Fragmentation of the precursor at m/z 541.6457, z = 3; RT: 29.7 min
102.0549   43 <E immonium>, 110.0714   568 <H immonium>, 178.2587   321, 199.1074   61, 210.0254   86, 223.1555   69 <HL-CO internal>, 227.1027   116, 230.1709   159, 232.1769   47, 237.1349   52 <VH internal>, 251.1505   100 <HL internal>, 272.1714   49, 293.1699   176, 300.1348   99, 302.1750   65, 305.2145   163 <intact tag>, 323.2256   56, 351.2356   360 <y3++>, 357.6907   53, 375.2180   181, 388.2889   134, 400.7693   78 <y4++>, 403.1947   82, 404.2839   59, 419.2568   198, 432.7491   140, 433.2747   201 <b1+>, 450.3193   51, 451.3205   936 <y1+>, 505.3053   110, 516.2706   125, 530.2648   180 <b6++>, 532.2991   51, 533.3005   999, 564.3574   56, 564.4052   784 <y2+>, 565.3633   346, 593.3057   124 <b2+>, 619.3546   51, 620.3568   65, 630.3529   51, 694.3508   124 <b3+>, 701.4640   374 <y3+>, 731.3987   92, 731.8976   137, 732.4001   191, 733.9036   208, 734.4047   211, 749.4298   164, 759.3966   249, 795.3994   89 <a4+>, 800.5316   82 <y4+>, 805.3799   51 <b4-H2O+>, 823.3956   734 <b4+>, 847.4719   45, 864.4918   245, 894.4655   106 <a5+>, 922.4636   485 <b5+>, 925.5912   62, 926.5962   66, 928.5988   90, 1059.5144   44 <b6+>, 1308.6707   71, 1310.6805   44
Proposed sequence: [TMTpro]-QC[Carbamidomethyl]TEVHLK[TMTpro] - 99%
Molecular formula: C58[13C]14H121N15[15N]4O20S
Theoretical neutral mass: 1621.9107 Da
Precursor error: +2.8 ppm
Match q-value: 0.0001
Residues the ladder does not order: none

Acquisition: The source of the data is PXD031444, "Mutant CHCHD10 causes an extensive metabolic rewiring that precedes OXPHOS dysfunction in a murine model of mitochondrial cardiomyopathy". Derived from Mus musculus. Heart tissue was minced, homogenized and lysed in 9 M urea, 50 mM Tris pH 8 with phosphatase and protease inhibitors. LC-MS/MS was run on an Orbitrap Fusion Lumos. Recorded for this sample: material: heart. Protein digestion was performed with trypsin. Tandem mass spectra were obtained on Orbitrap Fusion Lumos by means of HCD fragmentation.